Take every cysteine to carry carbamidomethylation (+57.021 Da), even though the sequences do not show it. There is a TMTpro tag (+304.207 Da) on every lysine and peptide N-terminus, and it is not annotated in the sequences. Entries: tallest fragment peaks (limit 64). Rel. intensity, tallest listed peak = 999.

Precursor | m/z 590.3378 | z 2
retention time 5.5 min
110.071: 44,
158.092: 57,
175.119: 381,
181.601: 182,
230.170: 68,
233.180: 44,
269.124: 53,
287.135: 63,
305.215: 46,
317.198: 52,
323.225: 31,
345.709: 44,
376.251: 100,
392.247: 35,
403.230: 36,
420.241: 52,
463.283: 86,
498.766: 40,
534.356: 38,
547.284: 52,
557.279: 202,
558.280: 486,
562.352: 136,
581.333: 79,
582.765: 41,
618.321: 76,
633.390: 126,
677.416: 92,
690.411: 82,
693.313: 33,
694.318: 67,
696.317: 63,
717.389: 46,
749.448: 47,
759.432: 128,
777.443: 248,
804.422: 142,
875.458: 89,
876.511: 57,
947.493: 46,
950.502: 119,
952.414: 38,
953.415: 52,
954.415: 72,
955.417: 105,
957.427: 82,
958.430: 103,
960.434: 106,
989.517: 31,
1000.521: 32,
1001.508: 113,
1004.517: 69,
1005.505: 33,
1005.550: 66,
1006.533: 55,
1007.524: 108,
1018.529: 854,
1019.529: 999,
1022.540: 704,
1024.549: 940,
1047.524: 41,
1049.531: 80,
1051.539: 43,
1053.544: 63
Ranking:
#1 ASVAGSVER: 99%
Modified residues: only the fixed ones
Monoisotopic mass: 1178.6580 Da
Precursor error: +2.6 ppm
Matched intensity: 24%
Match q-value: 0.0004
Protein: Exosome complex component RRP4 (Exosc2, Q8VBV3)
Residues: 54-62
Organism: Mus musculus
Observed mass: 1178.661 Da
Peptide ends: one end was not made by the enzyme
Stretches of unproven order: none
Interpreted peaks:
175.119	y1
403.230	y3
547.284	y5
618.321	y6
717.389	y7
804.422	y8
376.251	b1
463.283	b2
562.352	b3
633.390	b4
690.411	b5
777.443	b6
876.511	b7
1005.550	b8
158.092	y1-NH3
287.135	y2-NH3
759.432	b6-H2O
534.356	a3
749.448	a6
581.333	parent-H2O^2
305.215	cleaved tag

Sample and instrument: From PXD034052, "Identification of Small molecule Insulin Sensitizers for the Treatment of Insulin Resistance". Species sampled: Mus musculus. Recorded for this sample: multiplex: pooled TMTpro-16plex channels of mixed experimental conditions. Digestion enzyme: trypsin. The mass spectrometer used was Orbitrap Eclipse, with HCD as the fragmentation method.